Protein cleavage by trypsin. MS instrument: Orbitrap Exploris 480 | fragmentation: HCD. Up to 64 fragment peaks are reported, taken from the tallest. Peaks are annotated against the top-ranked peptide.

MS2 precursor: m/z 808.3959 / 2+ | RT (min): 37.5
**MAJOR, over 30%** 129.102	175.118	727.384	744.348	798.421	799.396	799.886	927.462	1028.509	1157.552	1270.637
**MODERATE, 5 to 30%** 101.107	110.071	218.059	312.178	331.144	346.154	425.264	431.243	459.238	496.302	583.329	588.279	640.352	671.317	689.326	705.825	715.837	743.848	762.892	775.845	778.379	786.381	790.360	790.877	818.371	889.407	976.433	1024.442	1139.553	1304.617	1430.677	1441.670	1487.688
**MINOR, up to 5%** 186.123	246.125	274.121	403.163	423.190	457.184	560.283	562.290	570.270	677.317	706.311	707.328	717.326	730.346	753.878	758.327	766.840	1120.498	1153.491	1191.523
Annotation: [(799.886, "precursor-NH3++"), (744.348, "y14++"), (799.396, "precursor-H2O++"), (1028.509, "y10+"), (1157.552, "y11+"), (798.421, "y8+"), (175.118, "y1+"), (727.384, "y7+"), (927.462, "y9+"), (1270.637, "y12+"), (1487.688, "y14+"), (588.279, "b5+"), (1441.670, "b14+"), (640.352, "y6+"), (459.238, "b4+"), (818.371, "b7+"), (346.154, "b3+"), (889.407, "b8+"), (312.178, "y2+"), (715.837, "y13++"), (431.243, "a4+"), (689.326, "b6+"), (1304.617, "b13+"), (976.433, "b9+"), (496.302, "y4+"), (1430.677, "y13+"), (425.264, "y3+"), (110.071, "imm H"), (583.329, "y5+"), (331.144, "internal-GC(cam)L"), (218.059, "internal-GC(cam)"), (671.317, "b6-H2O+"), (101.107, "a1+"), (560.283, "a5+"), (246.125, "internal-C(cam)L-CO"), (274.121, "internal-C(cam)L"), (186.123, "b2+"), (1191.523, "b12+"), (707.328, "y13-NH3++"), (403.163, "internal-C(cam)LE"), (1120.498, "b11+"), (570.270, "b5-H2O+")]
Best match: KGC(cam)LETEASGSALHR 99%
Mods: carbamidomethylation on C3
Theoretical neutral mass: 1614.7784 Da
Precursor error: -0.7 ppm
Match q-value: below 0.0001
Measured neutral mass: 1614.777 Da